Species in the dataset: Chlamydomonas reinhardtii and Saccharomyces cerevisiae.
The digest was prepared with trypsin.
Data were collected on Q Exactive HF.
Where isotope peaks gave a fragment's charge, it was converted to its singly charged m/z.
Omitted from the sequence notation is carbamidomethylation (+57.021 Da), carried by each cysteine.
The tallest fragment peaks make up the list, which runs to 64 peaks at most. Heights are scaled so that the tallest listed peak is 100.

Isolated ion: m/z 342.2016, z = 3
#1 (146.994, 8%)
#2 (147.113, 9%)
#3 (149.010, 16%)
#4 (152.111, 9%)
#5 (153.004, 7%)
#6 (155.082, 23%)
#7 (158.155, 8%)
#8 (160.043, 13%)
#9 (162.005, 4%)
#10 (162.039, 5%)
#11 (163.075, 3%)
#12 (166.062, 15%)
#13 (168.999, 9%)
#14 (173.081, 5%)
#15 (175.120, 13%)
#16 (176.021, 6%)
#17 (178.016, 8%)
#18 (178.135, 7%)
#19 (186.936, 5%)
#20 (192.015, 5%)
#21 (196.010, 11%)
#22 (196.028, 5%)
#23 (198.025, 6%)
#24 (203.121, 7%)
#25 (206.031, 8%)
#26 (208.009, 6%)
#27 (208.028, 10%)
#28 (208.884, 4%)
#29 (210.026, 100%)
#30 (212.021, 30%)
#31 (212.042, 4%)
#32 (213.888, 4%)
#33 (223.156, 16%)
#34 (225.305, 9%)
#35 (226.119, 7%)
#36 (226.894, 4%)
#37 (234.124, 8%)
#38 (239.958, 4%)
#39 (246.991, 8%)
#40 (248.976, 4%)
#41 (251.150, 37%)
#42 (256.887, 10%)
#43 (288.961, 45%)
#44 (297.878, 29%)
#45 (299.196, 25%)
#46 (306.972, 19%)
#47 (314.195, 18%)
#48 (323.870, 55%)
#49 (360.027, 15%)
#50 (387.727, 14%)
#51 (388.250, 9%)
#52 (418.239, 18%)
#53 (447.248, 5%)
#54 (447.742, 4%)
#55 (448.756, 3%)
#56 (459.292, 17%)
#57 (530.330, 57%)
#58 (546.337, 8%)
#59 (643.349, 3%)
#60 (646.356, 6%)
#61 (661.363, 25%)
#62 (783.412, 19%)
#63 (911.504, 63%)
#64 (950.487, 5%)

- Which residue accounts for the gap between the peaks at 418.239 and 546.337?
  Peak-to-peak difference 128.098; matches lysine (K), residue mass 128.095.

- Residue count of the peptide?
  The peptide is 8 residues long.

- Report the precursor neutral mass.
  Take the m/z, subtract 1.00728, multiply what remains by 3, and you get 1023.583 Da.

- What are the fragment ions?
  y1 +K 147.113
y2 2+ +R 152.111
y3 +D 418.239
y4 +K 546.337
y5 +D 661.363
y6 2+ +L 387.727
y7 +H 911.504
b2 +LH 251.150
y5-H2O 643.349
y7-H2O 2+ 447.248
y7-NH3 2+ 447.742
a2 223.156

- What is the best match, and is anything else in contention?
  1) LHLDKDRK (very strong, 99%)

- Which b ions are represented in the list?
  b2.

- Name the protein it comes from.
  Large ribosomal subunit protein uL24A (RPL26A, P05743, Saccharomyces cerevisiae), residues 109 to 116 (shared; other genes: 1).